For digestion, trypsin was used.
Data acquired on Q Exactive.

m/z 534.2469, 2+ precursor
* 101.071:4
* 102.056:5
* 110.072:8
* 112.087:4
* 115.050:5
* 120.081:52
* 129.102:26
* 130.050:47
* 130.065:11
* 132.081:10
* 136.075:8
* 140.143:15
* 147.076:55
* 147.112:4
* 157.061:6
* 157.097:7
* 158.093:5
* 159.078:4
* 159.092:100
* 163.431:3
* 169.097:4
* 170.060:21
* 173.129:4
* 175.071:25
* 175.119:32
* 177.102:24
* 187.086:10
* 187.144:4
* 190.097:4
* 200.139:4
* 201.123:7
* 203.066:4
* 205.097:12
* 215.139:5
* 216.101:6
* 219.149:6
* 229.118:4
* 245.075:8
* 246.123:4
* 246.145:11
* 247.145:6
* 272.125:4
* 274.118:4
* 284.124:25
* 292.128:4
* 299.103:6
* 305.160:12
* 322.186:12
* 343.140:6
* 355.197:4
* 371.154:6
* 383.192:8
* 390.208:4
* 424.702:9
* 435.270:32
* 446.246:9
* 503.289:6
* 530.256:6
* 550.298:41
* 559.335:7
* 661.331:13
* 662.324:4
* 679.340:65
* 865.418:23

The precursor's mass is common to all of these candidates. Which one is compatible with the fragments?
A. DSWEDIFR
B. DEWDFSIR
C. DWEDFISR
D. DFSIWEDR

A, sequence DSWEDIFR. b and y ions matched in the spectrum: 7 for A, 2 for B, 1 for C and 1 for D.

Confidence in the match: fairly confident, 90%
Peak assignments:
175.119  y1
322.186  y2
435.270  y3
550.298  y4
679.340  y5
865.418  y6
203.066  b2
158.093  y1-NH3
305.160  y2-NH3
661.331  y5-H2O
424.702  y6-NH3²⁺
175.071  a2
201.123  DI-CO internal
229.118  DI internal
245.075  ED internal
246.123  SW-CO internal
274.118  SW internal
102.056  Imm-E
112.087  Imm-R-NH3
120.081  Imm-F
159.092  Imm-W